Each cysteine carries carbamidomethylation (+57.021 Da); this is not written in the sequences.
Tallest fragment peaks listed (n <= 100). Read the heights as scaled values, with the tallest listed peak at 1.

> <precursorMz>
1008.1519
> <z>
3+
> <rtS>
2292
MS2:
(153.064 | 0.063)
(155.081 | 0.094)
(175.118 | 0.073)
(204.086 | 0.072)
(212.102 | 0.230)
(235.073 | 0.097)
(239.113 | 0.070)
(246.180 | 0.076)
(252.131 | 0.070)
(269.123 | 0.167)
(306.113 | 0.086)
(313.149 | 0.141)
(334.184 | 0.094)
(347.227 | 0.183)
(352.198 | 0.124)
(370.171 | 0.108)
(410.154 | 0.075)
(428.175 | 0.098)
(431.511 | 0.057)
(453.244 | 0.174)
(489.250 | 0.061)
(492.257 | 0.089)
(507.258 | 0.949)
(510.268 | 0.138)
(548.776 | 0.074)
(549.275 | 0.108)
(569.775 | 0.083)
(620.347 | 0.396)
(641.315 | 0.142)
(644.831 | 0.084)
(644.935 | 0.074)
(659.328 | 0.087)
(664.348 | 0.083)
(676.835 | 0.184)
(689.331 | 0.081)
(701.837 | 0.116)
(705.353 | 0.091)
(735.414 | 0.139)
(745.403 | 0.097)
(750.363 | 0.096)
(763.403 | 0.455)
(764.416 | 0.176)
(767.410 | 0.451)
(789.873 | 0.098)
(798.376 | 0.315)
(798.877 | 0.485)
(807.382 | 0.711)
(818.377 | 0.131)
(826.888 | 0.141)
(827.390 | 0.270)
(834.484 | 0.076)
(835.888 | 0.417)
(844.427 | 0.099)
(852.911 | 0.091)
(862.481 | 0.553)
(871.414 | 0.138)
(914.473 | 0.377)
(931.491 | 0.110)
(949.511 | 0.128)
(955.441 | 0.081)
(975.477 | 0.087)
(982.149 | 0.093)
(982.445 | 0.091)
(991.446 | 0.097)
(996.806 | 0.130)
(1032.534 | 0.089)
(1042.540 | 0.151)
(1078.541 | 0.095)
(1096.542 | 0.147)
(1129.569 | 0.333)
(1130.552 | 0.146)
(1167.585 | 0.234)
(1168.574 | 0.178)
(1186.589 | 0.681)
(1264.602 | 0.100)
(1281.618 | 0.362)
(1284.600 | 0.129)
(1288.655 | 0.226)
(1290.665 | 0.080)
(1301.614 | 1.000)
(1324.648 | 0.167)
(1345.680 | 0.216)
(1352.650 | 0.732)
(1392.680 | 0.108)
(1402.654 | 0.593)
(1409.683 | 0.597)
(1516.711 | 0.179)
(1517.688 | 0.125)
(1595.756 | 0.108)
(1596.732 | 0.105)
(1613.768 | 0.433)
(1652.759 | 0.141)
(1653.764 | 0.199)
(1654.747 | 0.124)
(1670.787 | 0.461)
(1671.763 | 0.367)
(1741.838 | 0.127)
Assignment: LTHTGPGVVSM[Oxidation]ANAGPNTN[Deamidated]GSQFFICTVK
Assignment confidence: 0.99
Mods: oxidation on M11 and deamidation on N19
Elemental formula: C130H204N36O43S2
Calculated mass: 3021.4324 Da
Share of listed intensity explained: 84%
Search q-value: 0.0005
Peaks accounted for: 155.08 int(GP); 212.10 int(PN); 235.07 int(SM[Oxidation]); 239.11 int(TH); 246.18 y2; 269.12 int(GPN); 306.11 int(SM[Oxidation]A); 313.15 int(PNT); 334.18 b3-H2O; 347.23 y3; 352.20 b3; 370.17 int(GPNT); 428.18 int(PNTN[Deamidated]); 453.24 b4; 489.25 y4-H2O; 492.26 b5-H2O; 507.26 y4; 510.27 b5; 548.78 b11++; 620.35 y5; 641.32 b13++; 664.35 b7; 676.84 b14++; 701.84 y12++; 705.35 b15++; 735.41 a8; 745.40 b8-H2O; 763.40 b8; 767.41 y6; 798.38 y14-H2O++; 798.88 y14-NH3++; 807.38 y14++; 826.89 y15-H2O++; 827.39 y15-NH3++; 834.48 a9; 835.89 y15++; 852.91 b18-NH3++; 862.48 b9; 871.41 y16++; 914.47 y7; 931.49 b10-H2O; 949.51 b10; 955.44 y18-NH3++; 982.45 b21-NH3++; 1042.54 y8; 1078.54 b11-H2O; 1096.54 b11; 1129.57 y9; 1167.59 b12; 1168.57 y10-H2O; 1186.59 y10; 1264.60 b13-NH3; 1281.62 b13; 1284.60 y11-NH3; 1288.66 b14-CH4SO; 1301.61 y11; 1345.68 b15-CH4SO; 1352.65 b14; 1402.65 y12; 1409.68 b15; 1516.71 y13; 1595.76 y14-H2O; 1596.73 y14-NH3; 1613.77 y14; 1652.76 y15-H2O; 1653.76 y15-NH3; 1670.79 y15; 1741.84 y16

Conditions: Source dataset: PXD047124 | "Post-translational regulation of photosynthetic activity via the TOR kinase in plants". Taxonomy: Nicotiana benthamiana. The study asks how TOR kinase regulates the chloroplast ppGpp synthase RSH3. Proteomic runs in Nicotiana benthamiana leaves test proximity labelling of proteins by TurboID-LST8 against a TurboID-YFP control (with or without co-expressed RSH3-GFP, 30 min or 2 h biotin). They also map phosphosites on immunoprecipitated RSH3 N-terminal region-GFP after TOR inhibition with AZD-8055 or a mock control. The sample: material: leaf; treatment: biotin labelling; time: 30 min; extract: streptavidin enrichment of biotinylated proteins. The peptides come from proteins digested with trypsin. Spectra were acquired by HCD fragmentation; the instrument was Q Exactive.